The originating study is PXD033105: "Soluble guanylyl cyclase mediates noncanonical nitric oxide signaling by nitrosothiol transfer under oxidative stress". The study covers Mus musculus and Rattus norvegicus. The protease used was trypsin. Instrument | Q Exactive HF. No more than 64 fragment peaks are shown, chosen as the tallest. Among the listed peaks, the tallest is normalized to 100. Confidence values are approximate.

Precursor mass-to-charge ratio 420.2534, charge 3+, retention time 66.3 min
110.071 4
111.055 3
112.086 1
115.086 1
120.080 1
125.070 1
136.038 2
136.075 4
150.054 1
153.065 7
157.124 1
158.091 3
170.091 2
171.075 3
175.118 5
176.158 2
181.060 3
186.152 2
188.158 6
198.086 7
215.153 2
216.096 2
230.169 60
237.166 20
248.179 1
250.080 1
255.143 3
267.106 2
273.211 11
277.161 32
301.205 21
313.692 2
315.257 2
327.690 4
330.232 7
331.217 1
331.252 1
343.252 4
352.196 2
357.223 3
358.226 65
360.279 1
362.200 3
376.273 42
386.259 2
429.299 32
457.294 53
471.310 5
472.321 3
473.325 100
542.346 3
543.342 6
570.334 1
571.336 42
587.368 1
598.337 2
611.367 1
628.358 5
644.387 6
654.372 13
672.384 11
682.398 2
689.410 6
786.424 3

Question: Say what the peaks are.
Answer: 376.273 y1, 473.325 y2, 237.166 y2(2+), 587.368 y3, 301.205 b1, 358.226 b2, 457.294 b3, 571.336 b4, 672.384 b5, 786.424 b6, 654.372 b5-H2O, 273.211 a1, 330.232 a2, 429.299 a3, 543.342 a4, 644.387 a5, 198.086 internal-NT-H2O, 216.096 internal-NT, 230.169 whole tag

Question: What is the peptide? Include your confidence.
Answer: [TMT6plex]-AGVNTNPK[TMT6plex], probability 99%